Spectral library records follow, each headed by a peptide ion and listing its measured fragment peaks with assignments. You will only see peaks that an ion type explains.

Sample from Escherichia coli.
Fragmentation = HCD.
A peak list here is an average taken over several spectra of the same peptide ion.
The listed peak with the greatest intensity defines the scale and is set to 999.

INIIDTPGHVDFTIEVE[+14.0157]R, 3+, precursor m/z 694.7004
mz[120.081]=404 imm. F
mz[175.119]=176 y1
mz[200.140]=662 a2
mz[211.108]=182 b2-NH3
mz[228.134]=999 b2
mz[256.130]=45 internal-TPG
mz[292.141]=115 internal-PGH
mz[341.219]=165 b3
mz[391.208]=53 internal-PGHV
mz[417.247]=84 y3
mz[546.289]=54 y4
mz[629.825]=79 y10++
mz[706.864]=143 y12++
mz[1022.519]=285 y8
mz[1121.586]=258 y9
mz[1258.654]=48 y10
mz[1315.668]=76 y11
mz[1412.718]=88 y12
Conf.: probable
Competing matches: INIIDTPGHVDFTIE[+14.0157]VER, unlikely